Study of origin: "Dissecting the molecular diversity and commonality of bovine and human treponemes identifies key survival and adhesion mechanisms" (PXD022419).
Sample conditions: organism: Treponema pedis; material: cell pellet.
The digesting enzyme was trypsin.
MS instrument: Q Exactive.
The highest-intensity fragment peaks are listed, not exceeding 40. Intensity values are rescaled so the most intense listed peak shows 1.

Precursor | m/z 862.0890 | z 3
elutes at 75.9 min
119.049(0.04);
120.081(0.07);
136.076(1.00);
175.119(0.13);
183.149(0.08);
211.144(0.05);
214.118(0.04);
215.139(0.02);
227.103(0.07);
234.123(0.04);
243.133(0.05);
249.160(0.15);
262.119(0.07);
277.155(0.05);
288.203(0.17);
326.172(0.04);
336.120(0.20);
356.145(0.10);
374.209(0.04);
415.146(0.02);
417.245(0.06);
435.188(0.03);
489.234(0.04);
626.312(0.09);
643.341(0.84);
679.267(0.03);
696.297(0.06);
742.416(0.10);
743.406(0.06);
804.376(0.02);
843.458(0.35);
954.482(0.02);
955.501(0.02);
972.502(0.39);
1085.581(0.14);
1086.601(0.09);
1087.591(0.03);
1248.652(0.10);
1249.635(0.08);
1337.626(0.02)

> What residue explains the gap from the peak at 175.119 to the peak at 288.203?
With a residue mass of 113.084, leucine or isoleucine (L/I) matches the gap of 113.084.

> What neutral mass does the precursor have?
2583.245 Da, which is the difference m/z − 1.00728 multiplied by 3.

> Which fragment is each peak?
136.076	immonium Y
643.341	y5
972.502	y8
843.458	y7
336.120	b3
288.203	y2
249.160	int(IY-CO)
1085.581	y9
175.119	y1
742.416	y6
1248.652	y10
356.145	int(PEE)
626.312	y5-NH3
183.149	int(PI-CO)
227.103	int(PE)
120.081	immonium F
262.119	int(NF)
696.297	b6
417.245	y3
277.155	int(IY)
211.144	int(PI)
243.133	int(IE)
234.123	int(NF-CO)
489.234	int(DPIY)
214.118	int(VN)
326.172	int(DPI)
374.209	int(PIY)
679.267	b6-NH3
435.188	b4
415.146	int(SDDP)
954.482	y8-H2O
215.139	int(IE-CO)

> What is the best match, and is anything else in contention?
DGYVNFISDDPIYIETVPEEIR
Confidence in the match: 0.99
Close rivals: n/a

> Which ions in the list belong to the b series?
b3, b4 and b6.

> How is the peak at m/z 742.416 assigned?
The ion y6 gives the peak at m/z 742.416; it corresponds to the last 6 residues (VPEEIR), charge 1+.

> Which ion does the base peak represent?
The ion at m/z 136.076 is immonium Y, corresponding to the immonium ion of tyrosine.